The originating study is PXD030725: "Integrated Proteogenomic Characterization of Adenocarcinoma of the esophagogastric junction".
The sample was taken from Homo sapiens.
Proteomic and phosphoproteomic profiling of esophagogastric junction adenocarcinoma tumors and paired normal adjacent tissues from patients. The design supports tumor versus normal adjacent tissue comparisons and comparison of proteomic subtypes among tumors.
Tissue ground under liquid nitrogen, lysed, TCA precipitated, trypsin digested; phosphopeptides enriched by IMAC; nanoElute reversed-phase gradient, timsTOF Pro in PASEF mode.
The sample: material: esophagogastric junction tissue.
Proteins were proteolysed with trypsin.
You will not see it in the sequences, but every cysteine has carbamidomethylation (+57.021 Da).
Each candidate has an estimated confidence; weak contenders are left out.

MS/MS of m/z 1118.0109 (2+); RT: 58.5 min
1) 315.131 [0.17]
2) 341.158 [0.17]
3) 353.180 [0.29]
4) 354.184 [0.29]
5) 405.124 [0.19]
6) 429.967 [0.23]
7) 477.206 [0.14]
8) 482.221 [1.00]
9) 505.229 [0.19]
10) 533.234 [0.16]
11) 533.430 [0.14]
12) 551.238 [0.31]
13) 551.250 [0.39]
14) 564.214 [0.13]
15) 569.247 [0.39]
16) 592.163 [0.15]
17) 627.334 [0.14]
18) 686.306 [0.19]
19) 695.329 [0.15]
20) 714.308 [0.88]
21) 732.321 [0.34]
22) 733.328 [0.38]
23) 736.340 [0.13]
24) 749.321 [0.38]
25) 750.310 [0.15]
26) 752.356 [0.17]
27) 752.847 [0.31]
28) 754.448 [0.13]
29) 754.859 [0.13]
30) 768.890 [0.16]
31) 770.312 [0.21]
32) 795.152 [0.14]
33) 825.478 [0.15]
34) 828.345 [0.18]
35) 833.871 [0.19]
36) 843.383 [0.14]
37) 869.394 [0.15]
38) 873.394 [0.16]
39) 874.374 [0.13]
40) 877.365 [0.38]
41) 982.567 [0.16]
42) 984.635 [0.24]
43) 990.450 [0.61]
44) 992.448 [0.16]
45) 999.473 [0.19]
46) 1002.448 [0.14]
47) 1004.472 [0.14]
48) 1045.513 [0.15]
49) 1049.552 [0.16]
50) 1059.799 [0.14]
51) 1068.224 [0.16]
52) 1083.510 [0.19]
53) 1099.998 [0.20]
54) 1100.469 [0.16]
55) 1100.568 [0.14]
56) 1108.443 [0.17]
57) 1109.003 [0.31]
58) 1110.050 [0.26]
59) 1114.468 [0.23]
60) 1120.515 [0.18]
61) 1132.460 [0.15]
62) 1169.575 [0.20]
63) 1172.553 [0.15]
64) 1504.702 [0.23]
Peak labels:
505.23: y4+
877.37: y7+
990.45: y8+
752.36: y13++
833.87: y14++
353.18: b3+
482.22: b4+
569.25: b5+
732.32: b6+
1132.46: b10+
1172.55: y10-H2O+
551.25: b5-H2O+
714.31: b6-H2O+
1114.47: b10-H2O+
1109.00: precursor-H2O++
627.33: int PTDSIL
Possible peptides:
- (pyro)-QQIESYPTDSILEDQSDQR (confidence 90%)
Modifications: cyclisation to pyroglutamate on the N-terminus
Chemical formula: C93H143N25O39
Precursor mass error: +4.4 ppm
Matched intensity: 40%
Cleavages seen: 8 of 18
Source protein: SWI/SNF-related matrix-associated actin-dependent regulator of chromatin subfamily B member 1 (SMARCB1, Q12824)
Protein positions: 243-261
Taxon: Homo sapiens
Observed mass: 2234.007 Da
Stretches of unproven order: Q1-I3, P7-S10, E13-Q15, S16-R19